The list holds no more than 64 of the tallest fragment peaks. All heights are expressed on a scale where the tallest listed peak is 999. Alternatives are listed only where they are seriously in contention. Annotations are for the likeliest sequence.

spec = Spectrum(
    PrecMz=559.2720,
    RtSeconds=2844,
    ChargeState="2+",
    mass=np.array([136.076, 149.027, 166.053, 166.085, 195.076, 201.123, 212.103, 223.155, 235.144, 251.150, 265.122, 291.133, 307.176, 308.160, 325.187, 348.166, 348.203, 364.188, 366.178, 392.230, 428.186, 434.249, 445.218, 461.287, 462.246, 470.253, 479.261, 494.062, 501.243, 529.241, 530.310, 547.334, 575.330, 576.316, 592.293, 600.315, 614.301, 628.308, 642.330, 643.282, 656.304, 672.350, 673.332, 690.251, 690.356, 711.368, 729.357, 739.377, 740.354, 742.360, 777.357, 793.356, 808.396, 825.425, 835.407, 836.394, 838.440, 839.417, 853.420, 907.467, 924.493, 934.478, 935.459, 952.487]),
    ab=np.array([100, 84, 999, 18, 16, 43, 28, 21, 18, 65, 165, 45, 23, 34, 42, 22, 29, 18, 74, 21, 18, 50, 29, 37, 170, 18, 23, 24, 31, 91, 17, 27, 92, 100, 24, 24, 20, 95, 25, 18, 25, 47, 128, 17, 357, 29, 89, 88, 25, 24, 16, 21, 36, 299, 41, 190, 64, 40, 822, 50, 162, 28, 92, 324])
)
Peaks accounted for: 166.053 (y1), 853.420 (b7), 690.356 (b6), 952.487 (b8), 825.425 (a7), 836.394 (b7-NH3), 462.246 (b4), 265.122 (y2), 924.493 (a8), 673.332 (b6-NH3), 136.076 (immonium Y), 576.316 (int(PLHLD)), 935.459 (b8-NH3), 575.330 (b5), 529.241 (int(HLDY)), 729.357 (y6-CH4SO), 739.377 (int(PLHLDY)), 366.178 (int(HLD)), 251.150 (int(LH)), 434.249 (a4), 672.350 (b6-H2O), 201.123 (y2-CH4SO), 325.187 (b3), 835.407 (b7-H2O), 461.287 (int(PLHL)), 308.160 (b3-NH3), 445.218 (b4-NH3), 348.203 (int(PLH)), 934.478 (b8-H2O), 212.103 (b2), 547.334 (a5), 592.293 (y5-CH4SO), 307.176 (b3-H2O), 479.261 (int(LHLD)), 223.155 (int(LH-CO)), 793.356 (y6), 428.186 (y3), 364.188 (y3-CH4SO), 195.076 (b2-NH3)
Candidate: NPLHLDYVM[Oxidation]
Confidence in the match: 0.99
Other contenders: none
Calculated mass: 1116.5274 Da
Error: +1.8 ppm
Bonds covered: 7 of 8
Protein: Ubiquitin-like modifier-activating enzyme 1 (UBA1, P22314)
Species: Homo sapiens
Order not shown by the fragments: N1-P2

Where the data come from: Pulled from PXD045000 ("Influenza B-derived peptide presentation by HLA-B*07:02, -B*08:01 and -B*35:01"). The sample comes from Homo sapiens. The sample: strain: C1R.B*35:01; material: B-lymphoblastoid cells; genotype: transfected with HLA-B*35:01; treatment: uninfected; extract: HLA class I peptides immunopurified with W6/32 antibody; fraction: pool 6. Take into account that no protease digestion was applied to these peptides. Run on Q Exactive.